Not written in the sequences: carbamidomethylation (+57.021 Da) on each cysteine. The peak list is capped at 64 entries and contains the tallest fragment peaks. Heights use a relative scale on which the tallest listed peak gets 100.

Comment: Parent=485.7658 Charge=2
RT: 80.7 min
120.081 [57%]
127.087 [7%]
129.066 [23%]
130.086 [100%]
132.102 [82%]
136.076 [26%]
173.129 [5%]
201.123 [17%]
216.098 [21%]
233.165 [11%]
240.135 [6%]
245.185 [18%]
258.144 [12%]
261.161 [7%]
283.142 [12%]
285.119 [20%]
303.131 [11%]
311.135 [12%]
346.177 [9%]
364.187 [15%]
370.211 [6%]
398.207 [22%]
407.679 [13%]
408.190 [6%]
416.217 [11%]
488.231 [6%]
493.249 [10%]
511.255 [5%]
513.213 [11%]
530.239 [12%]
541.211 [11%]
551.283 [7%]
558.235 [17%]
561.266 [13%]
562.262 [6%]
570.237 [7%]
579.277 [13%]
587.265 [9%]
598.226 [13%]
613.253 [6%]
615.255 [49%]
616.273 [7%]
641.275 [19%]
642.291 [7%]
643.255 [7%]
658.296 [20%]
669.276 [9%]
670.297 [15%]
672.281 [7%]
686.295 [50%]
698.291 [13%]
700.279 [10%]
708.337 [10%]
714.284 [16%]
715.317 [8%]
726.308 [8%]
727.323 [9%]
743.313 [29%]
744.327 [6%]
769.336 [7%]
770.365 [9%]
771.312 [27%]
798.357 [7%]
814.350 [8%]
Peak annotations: 132.102 is y1 | 245.185 is y2 | 216.098 is b2 | 303.131 is b3 | 416.217 is b4 | 579.277 is b5 | 285.119 is b3-H2O | 398.207 is b4-H2O | 561.266 is b5-H2O | 708.337 is b6-H2O | 551.283 is a5 | 346.177 is int. SIY-H2O | 364.187 is int. SIY | 511.255 is int. SIYF | 120.081 is imm. F | 136.076 is imm. Y
ID: SQSIYFLL 99%
PTMs: none
Elemental formula: C47H71N9O13
Monoisotopic mass: 969.5171 Da
Explained intensity: 33%
Bonds covered: 6 of 7
Precursor neutral mass: 969.517 Da
Order not fixed by the main ion series: S1-Q2

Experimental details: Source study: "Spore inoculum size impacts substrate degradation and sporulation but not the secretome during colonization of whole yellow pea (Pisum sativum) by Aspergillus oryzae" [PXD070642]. Species listed for the study: Lathyrus oleraceus and Aspergillus oryzae RIB40. Sample details: material: aqueous extract of colonized pea; time: 7 days; medium: whole yellow pea (solid-state fermentation). Digestion enzyme: trypsin. Spectrometer: Orbitrap Exploris 480.